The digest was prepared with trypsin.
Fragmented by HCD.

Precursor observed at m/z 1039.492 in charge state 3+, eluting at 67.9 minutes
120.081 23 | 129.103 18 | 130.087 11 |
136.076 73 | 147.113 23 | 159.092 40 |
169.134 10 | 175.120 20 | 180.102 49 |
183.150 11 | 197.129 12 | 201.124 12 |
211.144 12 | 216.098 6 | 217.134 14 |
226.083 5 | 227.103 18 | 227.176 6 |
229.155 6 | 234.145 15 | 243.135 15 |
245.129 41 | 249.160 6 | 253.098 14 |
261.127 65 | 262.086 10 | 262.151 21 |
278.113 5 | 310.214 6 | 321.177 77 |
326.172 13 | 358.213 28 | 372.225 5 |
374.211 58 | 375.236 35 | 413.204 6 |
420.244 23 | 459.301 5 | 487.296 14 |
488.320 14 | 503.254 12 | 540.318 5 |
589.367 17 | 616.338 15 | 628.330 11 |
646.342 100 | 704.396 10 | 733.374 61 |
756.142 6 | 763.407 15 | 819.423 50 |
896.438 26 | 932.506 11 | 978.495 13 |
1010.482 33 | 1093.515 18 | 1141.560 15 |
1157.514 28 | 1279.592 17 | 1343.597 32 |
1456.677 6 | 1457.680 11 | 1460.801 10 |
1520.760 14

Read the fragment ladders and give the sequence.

The precursor m/z of 1039.492 at charge 3+ translates to a neutral mass of 3115.454 Da.

The y series is read from the C-terminus and starts from water plus a proton (19.018):
y1 147.113: +128.095 = K
y2 234.145: +87.032 = S
y3 321.177: +87.032 = S
y4 420.244: +99.067 = V
y6 646.342: +226.098 = a gap that fits E + P (order open)
y7 733.374: +87.032 = S
y8 896.438: +163.064 = Y
y9 1010.482: +114.044 = N
y10 1157.514: +147.032 = M(+15.99)
y11 1343.597: +186.083 = W
y12 1456.677: +113.080 = L/I
Mass difference, last y ion to MH+: 1659.78 = an unread stretch

b ladder, read from the N-terminal end, beginning with a proton (1.007):
b2 261.127: +260.120 = a gap that fits L/I + M(+15.99), or P + Y (order open)
b3 374.211: +113.084 = L/I
b4 487.296: +113.085 = L/I
b5 616.338: +129.042 = E
b6 763.407: +147.069 = F
b8 978.495: +215.088 = a gap that fits N + T, or Q + S (order open)
b9 1141.560: +163.065 = Y

Given the precursor mass, the b ion at 1141.560 and the y ion at 1456.677 break bonds that are 519.23 apart: an unread stretch

These singly charged ions give only part of the sequence: {260.120}LLEF{215.088}Y{519.23}LWM[+15.9949]NYS{226.098}VSSK. L = Leu or Ile.

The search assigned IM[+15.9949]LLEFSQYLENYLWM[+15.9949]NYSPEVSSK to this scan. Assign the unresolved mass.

IM[+15.9949] accounts for the 260.120 gap (calc. 260.119).
SQ accounts for the 215.088 gap (calc. 215.091).
LENY accounts for the 519.23 gap (calc. 519.233).
PE accounts for the 226.098 gap (calc. 226.095).
Its calculated mass is 3115.456 Da, and the precursor gives 3115.454.

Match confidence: confident, 99%
Fragment assignments: 646.342 = y6, 321.177 = y3, 136.076 = Y immonium, 261.127 = b2, 733.374 = y7, 374.211 = b3, 159.092 = W immonium, 1010.482 = y9, 1343.597 = y11, 1157.514 = y10, 896.438 = y8, 420.244 = y4, 120.081 = F immonium, 147.113 = y1, 129.103 = y1-H2O, 1093.515 = y10-CH4SO, 227.103 = internal PE, 1279.592 = y11-CH4SO, 1141.560 = b9, 234.145 = y2, 763.407 = b6, 616.338 = b5, 243.135 = internal LE, 487.296 = b4, 326.172 = internal PEV, 978.495 = b8, 197.129 = b2-CH4SO, 503.254 = internal M[+15.9949]LLE, 628.330 = y6-H2O, 130.087 = y1-NH3, 262.086 = internal M[+15.9949]N, 227.176 = internal LL, 216.098 = internal SQ, 1456.677 = y12, 413.204 = internal SPEV, 310.214 = b3-CH4SO, 278.113 = internal NY, 459.301 = a4